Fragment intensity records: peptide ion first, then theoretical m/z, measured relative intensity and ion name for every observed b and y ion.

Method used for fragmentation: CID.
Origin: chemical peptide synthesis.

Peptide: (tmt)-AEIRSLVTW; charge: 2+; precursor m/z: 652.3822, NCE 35
205.097 9 y1
301.207 14 b1
306.145 29 y2
350.221 24 b4^2
393.737 13 b5^2
405.213 2 y3
430.250 66 b2
437.761 2 y7^2
450.279 15 b6^2
499.813 36 b7^2
502.282 3 y8^2
543.334 13 b3
550.337 100 b8^2
605.329 1 y5
699.435 5 b4
761.430 6 y6
786.467 4 b5
874.515 76 y7
899.551 9 b6
998.620 23 b7
1003.557 17 y8
1099.667 12 b8

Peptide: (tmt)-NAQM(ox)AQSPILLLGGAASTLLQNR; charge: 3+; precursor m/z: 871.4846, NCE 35
289.162 14 y2
322.198 2 y5^2
344.213 8 b1
372.722 4 y6^2
415.250 10 b2
416.238 4 y7^2
417.220 52 y3
451.756 6 y8^2
487.275 8 y9^2
515.786 6 y10^2
530.305 100 y4
543.309 12 b3
544.296 20 y11^2
600.838 14 y12^2
643.389 54 y5
657.380 22 y13^2
690.344 14 b4
713.922 32 y14^2
744.436 58 y6
761.381 30 b5
770.464 50 y15^2
818.991 40 y16^2
831.468 74 y7
862.507 28 y17^2
889.440 50 b6
902.505 34 y8
926.536 12 y18^2
962.055 12 y19^2
973.543 22 y9
976.472 40 b7
1030.564 30 y10
1073.525 10 b8
1087.585 40 y11
1099.602 44 y21^2
1135.120 18 y22^2
1186.609 16 b9
1200.670 10 y12
1299.693 12 b10
1412.777 20 b11
1426.838 4 y14
1525.861 6 b12
1582.882 8 b13
1710.941 2 b15

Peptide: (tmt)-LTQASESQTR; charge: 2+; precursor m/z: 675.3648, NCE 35
276.167 1 y2
343.254 15 b1
404.225 2 y3
444.302 8 b2
491.257 37 y4
504.241 2 y9^2
572.361 16 b3
620.300 4 y5
643.398 100 b4
707.332 12 y6
730.430 11 b5
778.369 16 y7
859.472 39 b6
906.428 13 y8
946.504 9 b7
1007.475 45 y9
1074.563 9 b8
1175.611 9 b9

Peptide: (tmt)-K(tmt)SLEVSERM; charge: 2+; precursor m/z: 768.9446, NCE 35
306.159 15 y2
435.202 3 y3
458.797 19 b4^2
508.331 10 b5^2
522.234 7 y4
551.847 14 b6^2
587.428 23 b1
616.369 27 b7^2
621.302 52 y5
674.460 13 b2
694.419 100 b8^2
750.345 17 y6
787.544 10 b3
863.429 8 y7
916.587 57 b4
950.461 27 y8
1015.655 14 b5
1102.687 7 b6
1231.730 27 b7

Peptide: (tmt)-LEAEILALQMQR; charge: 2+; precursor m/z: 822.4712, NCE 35
303.178 3 y2
343.254 30 b1
430.245 2 y7^2
434.218 8 y3
472.297 57 b2
486.787 2 y8^2
543.334 29 b3
562.277 27 y4
586.826 4 y10^2
651.348 3 y11^2
672.377 100 b4
675.361 27 y5
746.398 84 y6
785.461 96 b5
859.482 58 y7
898.545 64 b6
969.582 82 b7
972.566 61 y8
1082.666 31 b8
1101.609 45 y9
1172.646 62 y10
1210.724 25 b9
1301.688 57 y11
1341.765 8 b10
1469.823 12 b11

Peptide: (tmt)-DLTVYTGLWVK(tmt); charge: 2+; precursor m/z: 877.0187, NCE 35
345.197 43 b1
376.276 100 y1
416.268 9 y5^2
458.281 28 b2
466.792 11 y6^2
475.344 38 y2
548.324 2 y7^2
559.329 59 b3
597.858 2 y8^2
648.382 7 y9^2
658.397 69 b4
661.423 67 y3
704.924 38 y10^2
774.508 15 y4
821.461 64 b5
831.529 79 y5
922.508 31 b6
932.577 50 y6
979.530 46 b7
1092.614 52 b8
1095.640 78 y7
1194.708 62 y8
1278.693 21 b9
1295.756 34 y9
1377.762 33 b10
1408.840 14 y10

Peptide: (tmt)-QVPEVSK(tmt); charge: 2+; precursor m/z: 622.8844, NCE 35
358.229 43 b1
376.276 6 y1
394.739 1 y5^2
457.297 51 b2
463.308 8 y2
562.376 12 y3
683.393 7 b4
691.419 2 y4
782.461 4 b5
788.472 100 y5
869.493 3 b6
887.540 17 y6

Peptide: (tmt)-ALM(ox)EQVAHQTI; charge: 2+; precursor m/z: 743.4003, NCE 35
301.207 1 b1
361.208 3 y3
414.291 2 b2
463.241 2 y8^2
498.267 10 y4
561.327 3 b3
563.300 35 b8^2
569.304 7 y5
627.329 100 b9^2
668.373 21 y6
677.853 71 b10^2
690.369 5 b4
796.431 1 y7
818.428 8 b5
917.496 20 b6
925.474 5 y8
988.534 38 b7
1125.592 16 b8
1185.593 1 y10

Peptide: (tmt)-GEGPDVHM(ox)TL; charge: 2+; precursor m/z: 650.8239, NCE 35
380.185 10 y3
416.234 6 b2
461.235 45 b7^2
473.256 3 b3
507.732 1 y9^2
517.244 20 y4
534.753 100 b8^2
570.308 4 b4
585.277 51 b9^2
616.312 52 y5
685.335 93 b5
731.339 1 y6
784.404 37 b6
885.413 4 y8
921.463 27 b7

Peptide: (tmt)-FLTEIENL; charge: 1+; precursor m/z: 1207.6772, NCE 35
377.239 8 b1
490.323 16 b2
591.370 18 b3
720.413 88 b4
833.497 78 b5
962.540 100 b6
1076.583 64 b7

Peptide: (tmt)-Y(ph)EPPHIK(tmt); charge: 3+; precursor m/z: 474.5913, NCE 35
188.642 2 y1^2
245.184 1 y2^2
313.713 33 y3^2
362.239 14 y4^2
376.276 90 y1
410.766 95 y5^2
467.207 56 b5^2
489.360 100 y2
523.749 14 b6^2
602.242 77 b2
626.419 31 y3
699.295 26 b3
723.471 4 y4
796.348 10 b4
820.524 1 y5
933.407 2 b5

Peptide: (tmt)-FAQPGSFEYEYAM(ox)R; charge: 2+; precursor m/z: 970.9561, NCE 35
377.239 19 b1
448.276 27 b2
556.255 11 y4
576.334 100 b3
673.387 2 b4
683.293 2 y11^2
685.297 1 y5
730.409 5 b5
817.441 8 b6
848.361 12 y6
977.403 1 y7
1093.552 23 b8
1124.472 4 y8
1211.504 2 y9
1256.615 6 b9
1268.525 4 y10
1365.578 74 y11
1385.657 29 b10
1493.637 7 y12
1548.721 7 b11
1564.674 14 y13
1619.758 6 b12
1766.793 6 b13

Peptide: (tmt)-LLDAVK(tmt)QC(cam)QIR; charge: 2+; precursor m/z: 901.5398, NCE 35
288.203 1 y2
343.254 19 b1
416.262 3 y3
456.338 14 b2
531.308 4 y6^2
549.868 3 b6^2
571.365 97 b3
576.292 8 y4
580.842 3 y7^2
613.897 4 b7^2
616.361 89 y8^2
642.402 20 b4
673.874 11 y9^2
693.913 4 b8^2
704.351 14 y5
730.416 11 y10^2
741.471 14 b5
757.942 27 b9^2
814.484 31 b10^2
1061.609 28 y6
1098.729 13 b6
1160.677 14 y7
1226.787 9 b7
1231.714 100 y8
1346.741 23 y9
1386.818 2 b8
1459.825 22 y10
1514.876 6 b9
1627.961 17 b10

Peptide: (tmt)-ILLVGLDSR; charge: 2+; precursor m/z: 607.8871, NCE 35
262.151 49 y2
343.254 11 b1
456.338 8 b2
547.283 5 y5
569.422 15 b3
646.352 5 y6
668.491 24 b4
725.512 7 b5
759.436 6 y7
838.596 8 b6
872.520 14 y8
953.623 100 b7
1040.655 2 b8